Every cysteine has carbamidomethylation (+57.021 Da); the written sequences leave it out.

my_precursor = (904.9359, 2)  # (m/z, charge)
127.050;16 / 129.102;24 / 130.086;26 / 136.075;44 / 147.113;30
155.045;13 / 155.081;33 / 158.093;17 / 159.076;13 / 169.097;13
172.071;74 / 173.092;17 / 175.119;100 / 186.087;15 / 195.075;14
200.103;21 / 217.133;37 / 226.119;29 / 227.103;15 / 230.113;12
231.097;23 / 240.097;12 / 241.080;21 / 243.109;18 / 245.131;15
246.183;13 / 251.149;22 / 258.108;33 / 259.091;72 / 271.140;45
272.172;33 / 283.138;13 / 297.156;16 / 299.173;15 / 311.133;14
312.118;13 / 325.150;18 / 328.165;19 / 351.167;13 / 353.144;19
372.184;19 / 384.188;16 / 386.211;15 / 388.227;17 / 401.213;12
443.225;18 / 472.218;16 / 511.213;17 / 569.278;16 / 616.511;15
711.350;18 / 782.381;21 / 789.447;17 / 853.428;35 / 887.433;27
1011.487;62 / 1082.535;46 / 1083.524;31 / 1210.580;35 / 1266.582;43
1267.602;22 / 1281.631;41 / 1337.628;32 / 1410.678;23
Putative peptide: GNVQEAQASAAAAAGHAER
Assignment confidence: near certain, 99%
Alternatives: n/a
Modifications: none | Molecular formula: C72H117N27O28 | Monoisotopic mass: 1807.8561 Da | Share of listed intensity explained: 37% | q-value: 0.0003 | Protein match: Uncharacterized protein (CHLRE_11g467950v5, A0A2K3D829) | Protein positions: 313-331 | Protein's organism: Chlamydomonas reinhardtii | Observed mass: 1807.857 Da | Residues the ladder does not order: G1-N2, S9-A10, G15-E18
Fragment ions: b2-NH3 (155.045), y1-NH3 (158.093), b2 (172.071), y1 (175.119), int. AAG (200.103), int. ASA (230.113), b3 (271.140), b5-NH3 (511.213), y5 (569.278), y7 (711.350), y8 (782.381), y9 (853.428), y11 (1011.487), y12 (1082.535), y13 (1210.580), y14 (1281.631), y15 (1410.678)

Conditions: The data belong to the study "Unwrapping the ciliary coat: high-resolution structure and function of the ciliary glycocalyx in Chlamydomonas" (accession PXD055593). Sample from Chlamydomonas reinhardtii. Sample details: strain: M32; genotype: wild type; material: isolated cilia. Enzymatic digestion was performed using trypsin. Spectra were acquired by HCD fragmentation; the instrument was Q Exactive HF.